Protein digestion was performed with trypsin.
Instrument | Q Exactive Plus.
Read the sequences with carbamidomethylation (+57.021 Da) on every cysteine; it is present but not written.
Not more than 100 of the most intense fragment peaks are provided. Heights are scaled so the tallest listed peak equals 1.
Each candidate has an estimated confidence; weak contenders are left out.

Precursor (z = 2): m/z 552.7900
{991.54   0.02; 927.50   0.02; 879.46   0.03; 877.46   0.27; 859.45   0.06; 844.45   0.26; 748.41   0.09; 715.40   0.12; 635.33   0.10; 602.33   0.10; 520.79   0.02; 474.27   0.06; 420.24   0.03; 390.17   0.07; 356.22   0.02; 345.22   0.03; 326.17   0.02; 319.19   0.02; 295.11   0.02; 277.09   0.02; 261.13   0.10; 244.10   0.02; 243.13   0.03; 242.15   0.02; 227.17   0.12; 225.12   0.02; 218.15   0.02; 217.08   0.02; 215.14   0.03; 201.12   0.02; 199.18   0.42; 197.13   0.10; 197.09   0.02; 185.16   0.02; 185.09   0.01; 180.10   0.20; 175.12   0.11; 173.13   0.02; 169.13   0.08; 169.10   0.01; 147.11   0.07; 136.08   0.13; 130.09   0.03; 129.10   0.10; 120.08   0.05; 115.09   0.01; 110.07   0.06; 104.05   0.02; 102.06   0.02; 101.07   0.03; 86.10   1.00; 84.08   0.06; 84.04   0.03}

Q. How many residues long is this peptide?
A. 9 residues long.

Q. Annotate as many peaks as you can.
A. y1 +R (175.12), y3 +AV (345.22), y4 +E (474.27), y5 +Q (602.33), y6 +L (715.40), y7 +E (844.45), b2 +LM[Oxidation] (261.13), b3 +E (390.17), b2-CH4SO (197.13), b3-CH4SO (326.17), precursor-CH4SO^2 (520.79), EL-CO internal (215.14), EL-H2O internal (225.12), LQ internal (242.15), EL internal (243.13), M[Oxidation]E internal (277.09), Imm-E-H2O (84.04), Imm-L/I (86.10), Imm-Q (101.07), Imm-E (102.06), Imm-M (104.05)

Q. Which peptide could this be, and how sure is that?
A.
  LM[Oxidation]ELQEAVR (99%)

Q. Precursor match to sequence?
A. Error +0.9 ppm vs. calculated m/z 552.7895.